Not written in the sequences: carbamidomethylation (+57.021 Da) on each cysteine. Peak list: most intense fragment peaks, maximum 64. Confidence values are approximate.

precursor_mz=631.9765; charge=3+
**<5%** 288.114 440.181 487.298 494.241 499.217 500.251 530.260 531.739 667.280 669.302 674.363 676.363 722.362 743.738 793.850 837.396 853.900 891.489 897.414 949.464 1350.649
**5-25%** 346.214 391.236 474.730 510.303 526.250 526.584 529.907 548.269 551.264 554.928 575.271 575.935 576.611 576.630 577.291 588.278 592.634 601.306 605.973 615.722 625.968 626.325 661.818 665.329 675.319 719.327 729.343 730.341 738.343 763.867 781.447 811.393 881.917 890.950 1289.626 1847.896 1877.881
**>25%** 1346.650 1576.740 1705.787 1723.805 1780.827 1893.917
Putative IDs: {"LGFTEGPMIHADDLAVAH": "near certain"}
Modifications: none; Formula: C84H128N22O26S; Calculated monoisotopic mass: 1892.9091 Da; Intensity explained: 62%; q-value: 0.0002; Protein's organism: Caulobacter vibrioides; Precursor neutral mass: 1892.908 Da; Order taken from the database: P7-I9, A11-D13, L14-H18
Fragment matches: 474.730 y9^2, 510.303 y5, 526.250 y15^3, 526.584 y15^3+i, 530.260 b5-H2O, 548.269 b5, 575.271 y16^3, 625.968 precursor-H2O^3, 729.343 y14-H2O^2, 738.343 y14^2, 811.393 y8, 881.917 y17-H2O^2, 1289.626 y12, 1346.650 y13, 1576.740 y15, 1705.787 y16-H2O, 1723.805 y16, 1780.827 y17, 1893.917 precursor

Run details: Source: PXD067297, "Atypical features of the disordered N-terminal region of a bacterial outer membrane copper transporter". Source organism: Caulobacter vibrioides NA1000. Experimental condition: strain: NA1000; medium: PYE. Cleaved with trypsin. The instrument in this experiment was timsTOF Pro.